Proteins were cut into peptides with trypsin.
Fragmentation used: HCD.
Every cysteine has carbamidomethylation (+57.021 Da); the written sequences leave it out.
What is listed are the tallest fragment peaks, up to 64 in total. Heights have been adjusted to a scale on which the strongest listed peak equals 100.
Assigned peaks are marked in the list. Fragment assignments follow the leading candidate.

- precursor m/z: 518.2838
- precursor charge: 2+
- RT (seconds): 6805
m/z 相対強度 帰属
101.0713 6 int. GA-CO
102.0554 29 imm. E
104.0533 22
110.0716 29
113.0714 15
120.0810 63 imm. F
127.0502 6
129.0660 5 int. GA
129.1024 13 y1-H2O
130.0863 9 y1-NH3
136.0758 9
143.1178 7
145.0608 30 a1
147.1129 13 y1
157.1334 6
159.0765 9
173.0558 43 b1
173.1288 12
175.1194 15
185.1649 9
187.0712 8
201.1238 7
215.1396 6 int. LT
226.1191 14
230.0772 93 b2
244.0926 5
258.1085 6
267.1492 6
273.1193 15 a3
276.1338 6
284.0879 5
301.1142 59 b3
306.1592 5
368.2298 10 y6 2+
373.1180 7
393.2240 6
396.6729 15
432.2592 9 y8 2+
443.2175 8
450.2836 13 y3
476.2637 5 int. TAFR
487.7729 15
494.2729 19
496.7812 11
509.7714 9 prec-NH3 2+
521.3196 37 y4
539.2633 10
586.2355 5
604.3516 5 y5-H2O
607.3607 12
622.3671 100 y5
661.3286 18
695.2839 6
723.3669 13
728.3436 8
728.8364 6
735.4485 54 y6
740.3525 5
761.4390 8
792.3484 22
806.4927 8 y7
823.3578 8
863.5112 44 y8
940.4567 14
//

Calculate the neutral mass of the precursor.
1034.553 Da; that is (m/z − 1.00728) times 2.

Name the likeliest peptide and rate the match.
[+43.0058]-EGALTAFRK
Confidence: 0.99